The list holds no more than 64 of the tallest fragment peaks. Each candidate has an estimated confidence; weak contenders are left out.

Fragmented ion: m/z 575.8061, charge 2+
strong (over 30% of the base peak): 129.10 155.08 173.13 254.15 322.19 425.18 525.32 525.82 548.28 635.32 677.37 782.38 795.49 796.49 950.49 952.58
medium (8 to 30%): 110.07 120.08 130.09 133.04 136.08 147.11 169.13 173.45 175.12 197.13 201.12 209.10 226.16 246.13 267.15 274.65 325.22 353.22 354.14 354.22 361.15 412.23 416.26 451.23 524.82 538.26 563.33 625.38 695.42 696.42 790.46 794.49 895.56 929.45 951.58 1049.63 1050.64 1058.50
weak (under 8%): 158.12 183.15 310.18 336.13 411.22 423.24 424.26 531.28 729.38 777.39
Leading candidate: SIC[Carbamidomethyl]INFGIAR
Chance of being right: 0.99
Modifications: carbamidomethylation on C3
Theoretical neutral mass: 1149.5965 Da
Error: +1.0 ppm
Bond coverage: 6 of 9
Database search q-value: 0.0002
Neutral mass: 1149.598 Da
Stretches of unproven order: S1-I2, G7-A9
Annotated peaks:
m/z 120.08: Imm-F
m/z 133.04: Imm-C(cam)
m/z 173.13: a2
m/z 175.12: y1
m/z 201.12: b2
m/z 361.15: b3
m/z 416.26: y4
m/z 563.33: y5
m/z 677.37: y6
m/z 790.46: y7
m/z 950.49: y8

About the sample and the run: The study covers Sulfurospirillum multivorans and Sulfurospirillum cavolei NBRC 109482. The sample: material: cells; extract: crude extract, short SDS gel cleanup. Protein cleavage by trypsin. Instrument = Orbitrap Fusion; fragmentation = HCD.